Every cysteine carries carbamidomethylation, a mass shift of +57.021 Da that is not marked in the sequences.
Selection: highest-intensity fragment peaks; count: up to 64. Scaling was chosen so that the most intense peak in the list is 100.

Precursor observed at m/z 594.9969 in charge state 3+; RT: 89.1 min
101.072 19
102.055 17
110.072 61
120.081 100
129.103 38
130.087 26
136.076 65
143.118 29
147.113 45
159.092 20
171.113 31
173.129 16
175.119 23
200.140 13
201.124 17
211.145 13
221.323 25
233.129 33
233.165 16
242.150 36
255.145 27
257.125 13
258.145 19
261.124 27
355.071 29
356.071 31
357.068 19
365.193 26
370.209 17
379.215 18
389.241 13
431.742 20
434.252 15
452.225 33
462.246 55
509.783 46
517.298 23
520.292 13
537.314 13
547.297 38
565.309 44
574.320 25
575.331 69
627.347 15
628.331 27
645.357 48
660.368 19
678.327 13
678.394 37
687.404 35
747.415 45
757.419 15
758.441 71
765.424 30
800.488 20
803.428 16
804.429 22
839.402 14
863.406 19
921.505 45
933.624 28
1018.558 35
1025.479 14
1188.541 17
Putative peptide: NLHSLISPYIQQLEK (confident)
Monoisotopic mass: 1781.9676 Da; Intensity explained: 58%; Backbone bonds with an ion: 11 of 14; From protein: Importin-13 (IPO13, O94829); Location: 609-623; Neutral mass: 1781.969 Da
Labelled peaks:
101.072 19 imm(Q)
102.055 17 imm(E)
110.072 61 imm(H)
120.081 100 unknown
129.103 38 y1-18
130.087 26 y1-17
136.076 65 imm(Y)
143.118 29 unknown
147.113 45 y1
159.092 20 unknown
171.113 31 unknown
173.129 16 int SL-28
175.119 23 unknown
200.140 13 a2
201.124 17 int SL
211.145 13 unknown
221.323 25 unknown
233.129 33 int PY-28
233.165 16 unknown
242.150 36 int IQ
255.145 27 unknown
257.125 13 int QQ
258.145 19 y2-18
261.124 27 int PY
355.071 29 unknown
356.071 31 unknown
357.068 19 unknown
365.193 26 b3
370.209 17 int IQQ
379.215 18 unknown
389.241 13 y3
431.742 20 b8^2+
434.252 15 unknown
452.225 33 b4
462.246 55 unknown
509.783 46 y8^2+
517.298 23 y4
520.292 13 unknown
537.314 13 a5
547.297 38 b5-18
565.309 44 b5
574.320 25 unknown
575.331 69 unknown
627.347 15 y5-18
628.331 27 y5-17
645.357 48 y5
660.368 19 unknown
678.327 13 unknown
678.394 37 b6
687.404 35 unknown
747.415 45 b7-18
757.419 15 unknown
758.441 71 y6
765.424 30 b7
800.488 20 unknown
803.428 16 unknown
804.429 22 unknown
839.402 14 unknown
863.406 19 unknown
921.505 45 y7
933.624 28 unknown
1018.558 35 y8
1025.479 14 unknown
1188.541 17 unknown

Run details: The sample under study is from Homo sapiens. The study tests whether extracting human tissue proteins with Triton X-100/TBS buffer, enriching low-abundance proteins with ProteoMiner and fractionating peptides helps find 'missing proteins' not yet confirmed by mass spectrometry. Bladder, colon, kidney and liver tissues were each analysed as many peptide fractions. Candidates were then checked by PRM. Recorded for this sample: material: bladder tissue; method: LC-MS/MS, Q Exactive HF. Enzyme used for proteolysis: trypsin. Spectra were acquired by HCD fragmentation.